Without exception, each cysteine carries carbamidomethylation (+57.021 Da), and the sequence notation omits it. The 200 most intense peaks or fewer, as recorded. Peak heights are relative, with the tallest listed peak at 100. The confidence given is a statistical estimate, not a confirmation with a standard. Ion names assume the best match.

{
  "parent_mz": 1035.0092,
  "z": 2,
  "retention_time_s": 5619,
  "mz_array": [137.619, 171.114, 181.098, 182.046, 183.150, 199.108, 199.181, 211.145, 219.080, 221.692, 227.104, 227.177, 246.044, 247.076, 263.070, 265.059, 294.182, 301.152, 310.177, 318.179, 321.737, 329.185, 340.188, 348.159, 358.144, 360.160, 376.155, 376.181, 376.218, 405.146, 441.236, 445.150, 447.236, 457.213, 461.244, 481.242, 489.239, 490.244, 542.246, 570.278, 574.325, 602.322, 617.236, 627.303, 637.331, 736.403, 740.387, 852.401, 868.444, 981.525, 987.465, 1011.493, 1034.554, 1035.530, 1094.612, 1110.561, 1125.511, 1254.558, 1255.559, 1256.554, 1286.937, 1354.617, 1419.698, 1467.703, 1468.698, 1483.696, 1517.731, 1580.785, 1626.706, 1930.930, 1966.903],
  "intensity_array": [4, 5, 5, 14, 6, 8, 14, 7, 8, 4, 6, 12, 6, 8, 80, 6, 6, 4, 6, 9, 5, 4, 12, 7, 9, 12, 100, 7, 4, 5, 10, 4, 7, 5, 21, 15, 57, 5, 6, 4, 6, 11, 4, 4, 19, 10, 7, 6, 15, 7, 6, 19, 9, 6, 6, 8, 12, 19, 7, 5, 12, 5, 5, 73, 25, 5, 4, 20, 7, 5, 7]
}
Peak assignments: [(183.150, "int LP-CO"), (199.108, "int PE-CO"), (199.181, "int II-CO"), (211.145, "int LP"), (219.080, "int SM"), (227.104, "int PE"), (227.177, "int II"), (263.070, "b2"), (301.152, "y3-NH3"), (318.179, "y3"), (340.188, "int LPE"), (348.159, "a3"), (358.144, "b3-H2O"), (360.160, "int EMV"), (376.155, "b3"), (457.213, "int PEMV"), (461.244, "a4"), (481.242, "y4"), (489.239, "b4"), (490.244, "b4 M+1"), (574.325, "a5"), (602.322, "b5"), (637.331, "y6"), (736.403, "y7"), (1011.493, "y10"), (1110.561, "y11"), (1467.703, "y14"), (1468.698, "y14 M+1"), (1580.785, "y15")]
Sequence: DM[Oxidation]IILPEMVGSMVGVYNGK
Confidence in the match: 0.99
Chemical formula: C90H149N21O28S3
Theoretical neutral mass: 2068.0043 Da
Matched intensity: 68%
Bond coverage: 10 of 18
Protein match: Small ribosomal subunit protein uS19 (RPS15, P62841)
Protein's organism: Homo sapiens
Observed mass: 2068.004 Da
Order not fixed by the main ion series: D1-M2, P6-M8, G10-M12, G14-V15, N17-K19

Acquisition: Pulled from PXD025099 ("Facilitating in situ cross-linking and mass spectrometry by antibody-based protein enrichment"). Sample source (organism): Homo sapiens. Recorded for this sample: treatment: no cross-linker; extract: anti-CCT antibody immunoprecipitation. For digestion, trypsin was used. Fragmentation was carried out by HCD, with Q Exactive HF as the instrument.